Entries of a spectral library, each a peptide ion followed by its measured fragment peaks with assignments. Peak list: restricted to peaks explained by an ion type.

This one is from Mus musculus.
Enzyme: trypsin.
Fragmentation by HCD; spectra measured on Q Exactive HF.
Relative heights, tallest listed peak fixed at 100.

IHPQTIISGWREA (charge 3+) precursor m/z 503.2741
101.072	9	imm Q
102.055	15	imm E
110.072	25	imm H
159.091	14	imm W
251.150	14	b2
280.154	7	b5-H2O(2+)
309.156	14	int. PQT-H2O
327.166	20	int. PQT
375.197	6	y3
440.252	11	int. PQTI
476.263	7	b4
559.299	22	b5-H2O
561.281	15	y4
577.311	33	b5
618.299	37	y5
672.392	14	b6-H2O
690.394	26	b6
705.332	100	y6
818.418	40	y7
How sure: secure

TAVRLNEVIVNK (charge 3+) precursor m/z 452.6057
102.055	15	imm E
129.102	65	y1-H2O
130.087	26	y1-NH3
145.097	100	a2
147.113	54	y1
173.092	40	b2
244.130	15	y2-NH3
261.156	45	y2
360.224	26	y3
473.309	23	y4
572.380	6	y5
583.854	6	y10-NH3(2+)
592.363	38	y10(2+)
627.880	21	y11(2+)
655.389	10	b6
756.438	9	a7
784.434	30	b7
883.507	9	b8
How sure: secure